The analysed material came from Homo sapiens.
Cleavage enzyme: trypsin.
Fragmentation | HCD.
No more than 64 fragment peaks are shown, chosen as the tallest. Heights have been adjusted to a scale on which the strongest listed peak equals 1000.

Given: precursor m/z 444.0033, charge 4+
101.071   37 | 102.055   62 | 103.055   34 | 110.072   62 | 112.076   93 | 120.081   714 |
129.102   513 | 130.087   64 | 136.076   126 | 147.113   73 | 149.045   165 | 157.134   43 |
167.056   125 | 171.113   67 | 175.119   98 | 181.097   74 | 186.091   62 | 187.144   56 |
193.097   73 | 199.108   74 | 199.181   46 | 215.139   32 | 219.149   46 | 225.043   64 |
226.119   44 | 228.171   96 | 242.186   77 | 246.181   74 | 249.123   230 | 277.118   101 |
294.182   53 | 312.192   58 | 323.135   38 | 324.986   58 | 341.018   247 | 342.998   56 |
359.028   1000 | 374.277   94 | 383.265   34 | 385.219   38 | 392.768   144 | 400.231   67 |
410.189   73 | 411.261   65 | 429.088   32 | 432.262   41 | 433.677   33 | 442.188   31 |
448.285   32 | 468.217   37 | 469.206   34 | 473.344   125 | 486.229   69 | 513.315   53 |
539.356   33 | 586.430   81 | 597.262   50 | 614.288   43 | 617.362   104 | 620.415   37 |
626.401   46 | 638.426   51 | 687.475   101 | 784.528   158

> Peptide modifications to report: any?
The answer is no.

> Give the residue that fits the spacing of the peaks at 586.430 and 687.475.
Gap 101.045: threonine (T), residue mass 101.048.

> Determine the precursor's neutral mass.
That works out to 1771.984 Da: (m/z − 1.00728) × 4.

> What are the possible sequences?
DNKQAGVFEPTIVKVK
ID confidence: near certain

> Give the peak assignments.
101.071 imm(Q), 102.055 imm(E), 120.081 imm(F), 129.102 y1-H2O+, 130.087 y1-NH3+, 147.113 y1+, 228.171 y2-H2O+, 246.181 y2+, 294.182 PTI-H2O internal, 312.192 PTI internal, 374.277 y3+, 385.219 KQAG internal, 392.768 y7++, 411.261 PTIV internal, 448.285 y8-H2O++, 468.217 b4-H2O+, 469.206 b4-NH3+, 473.344 y4+, 486.229 b4+, 539.356 PTIVK internal, 586.430 y5+, 597.262 b6-NH3+, 614.288 b6+, 638.426 PTIVKV internal, 687.475 y6+, 784.528 y7+